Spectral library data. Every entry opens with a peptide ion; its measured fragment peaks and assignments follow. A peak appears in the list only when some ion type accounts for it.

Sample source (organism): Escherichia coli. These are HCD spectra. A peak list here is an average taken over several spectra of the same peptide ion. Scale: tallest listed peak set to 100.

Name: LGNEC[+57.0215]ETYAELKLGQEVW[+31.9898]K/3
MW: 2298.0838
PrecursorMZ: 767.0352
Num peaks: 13
129.102 99 y1-H2O
130.087 39 y1-NH3
136.076 46 immonium Y
147.113 47 y1
285.156 38 b3
748.385 51 y12 2+
778.377 53 y6
798.922 53 y13 2+
863.439 45 y14 2+
891.452 41 y7
943.457 100 y15 2+
943.945 76 y15 2+ iso1
1093.510 69 y18 2+
Assignment confidence: 99%

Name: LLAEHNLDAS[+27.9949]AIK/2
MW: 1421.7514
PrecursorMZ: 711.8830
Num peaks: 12
129.103 100 y1-H2O
130.086 49 y1-NH3
147.113 60 y1
199.181 62 a2
227.176 57 b2
260.197 17 y2
298.212 18 b3
632.325 14 y6
703.373 28 prec-NH3 2+
745.408 16 y7
859.456 24 y8
996.516 26 y9
Assignment confidence: 99%

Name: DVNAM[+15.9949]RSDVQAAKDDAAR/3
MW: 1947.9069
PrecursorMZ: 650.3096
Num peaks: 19
101.071 84 immonium Q
187.108 40 a2
215.103 57 b2
317.193 33 y3
343.161 100 b6-H2O 2+
432.220 26 y4
522.775 41 y10 2+
547.247 46 y5
578.945 32 y16 3+
611.968 52 y17 3+
675.341 41 y6
746.379 48 y7
810.892 24 y15 2+
817.416 57 y8
835.909 44 y16-CH4SO 2+
867.913 93 y16 2+
885.446 26 y17-CH4SO 2+
917.442 46 y17 2+
974.960 34 prec 2+
Assignment confidence: 99%

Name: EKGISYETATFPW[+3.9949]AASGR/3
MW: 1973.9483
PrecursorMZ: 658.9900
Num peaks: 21
102.055 11 a1
120.081 68 immonium F
136.076 38 immonium Y
175.120 17 y1
240.134 8 b2-H2O
288.134 10 PW[+3.9949] internal
319.167 7 y3
365.686 7 y7-H2O 2+
374.690 35 y7 2+
390.208 14 y4
461.247 30 y5
634.295 9 y6-NH3
651.320 23 y6
730.366 8 y7-H2O
731.359 8 y7-NH3
748.373 100 y7
807.390 8 b7
895.433 15 y8
996.476 15 y9
1062.499 14 b10-H2O
1080.518 11 b10
Assignment confidence: 99%